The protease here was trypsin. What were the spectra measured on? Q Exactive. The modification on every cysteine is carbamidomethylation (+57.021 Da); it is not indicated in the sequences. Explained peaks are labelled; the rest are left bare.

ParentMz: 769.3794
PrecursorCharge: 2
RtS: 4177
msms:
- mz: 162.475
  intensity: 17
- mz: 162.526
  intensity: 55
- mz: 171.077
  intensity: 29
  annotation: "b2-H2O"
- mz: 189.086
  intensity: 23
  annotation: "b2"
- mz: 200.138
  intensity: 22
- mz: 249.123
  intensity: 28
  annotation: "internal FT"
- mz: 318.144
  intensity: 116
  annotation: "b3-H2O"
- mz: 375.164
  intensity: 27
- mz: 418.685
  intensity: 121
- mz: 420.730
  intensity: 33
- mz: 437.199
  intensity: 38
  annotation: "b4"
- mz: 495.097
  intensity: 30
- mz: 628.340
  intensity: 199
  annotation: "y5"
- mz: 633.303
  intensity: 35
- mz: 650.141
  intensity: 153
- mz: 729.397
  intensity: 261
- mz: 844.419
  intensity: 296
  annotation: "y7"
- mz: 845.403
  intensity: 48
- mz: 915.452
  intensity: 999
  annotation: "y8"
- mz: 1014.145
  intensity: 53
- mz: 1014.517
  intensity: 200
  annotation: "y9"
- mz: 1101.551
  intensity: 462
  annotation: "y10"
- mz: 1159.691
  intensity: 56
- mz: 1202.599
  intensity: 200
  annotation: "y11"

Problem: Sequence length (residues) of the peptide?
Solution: The peptide is 14 residues long.

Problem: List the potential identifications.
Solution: TSFTSVADTPENLR (high)

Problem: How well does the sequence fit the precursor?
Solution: By calculation the m/z is 769.3783, which means an error of +1.5 ppm.

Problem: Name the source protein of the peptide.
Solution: LIM and SH3 domain protein 1 (LOC113043609, A0A6P6JGV6, Carassius auratus), residues 60 to 73; the same sequence is also encoded elsewhere (other genes: 1).